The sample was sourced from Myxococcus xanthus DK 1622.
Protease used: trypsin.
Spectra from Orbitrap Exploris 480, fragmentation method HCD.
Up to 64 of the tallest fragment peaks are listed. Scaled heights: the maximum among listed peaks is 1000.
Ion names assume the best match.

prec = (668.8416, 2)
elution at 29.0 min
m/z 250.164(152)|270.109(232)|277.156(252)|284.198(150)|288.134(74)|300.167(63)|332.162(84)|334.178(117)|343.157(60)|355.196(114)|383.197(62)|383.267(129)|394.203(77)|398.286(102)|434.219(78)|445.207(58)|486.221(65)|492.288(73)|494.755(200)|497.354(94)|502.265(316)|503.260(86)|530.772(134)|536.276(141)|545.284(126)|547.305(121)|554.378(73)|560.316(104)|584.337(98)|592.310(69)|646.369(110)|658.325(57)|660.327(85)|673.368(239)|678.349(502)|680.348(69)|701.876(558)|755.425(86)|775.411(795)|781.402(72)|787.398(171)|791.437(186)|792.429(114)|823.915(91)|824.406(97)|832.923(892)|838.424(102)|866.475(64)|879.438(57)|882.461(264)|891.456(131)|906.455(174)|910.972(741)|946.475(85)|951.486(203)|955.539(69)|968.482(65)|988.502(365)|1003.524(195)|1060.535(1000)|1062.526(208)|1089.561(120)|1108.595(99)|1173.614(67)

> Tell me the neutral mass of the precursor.
Subtract 1.00728 from the m/z and multiply the result by 2: 1335.669 Da.

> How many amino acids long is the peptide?
12 amino acid residues.

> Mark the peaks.
int. GPD at 270.109 | b2 at 277.156 | b3 at 334.178 | int. LGPD at 383.197 | y4 at 492.288 | y9²⁺ at 502.265 | y10²⁺ at 530.772 | p-NH3²⁺ at 660.327 | y6 at 678.349 | y7 at 791.437 | y8 at 906.455 | y9 at 1003.524 | y10 at 1060.535 | y11 at 1173.614

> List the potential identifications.
YLGPDLGEMTLK
Certainty: confident, 99%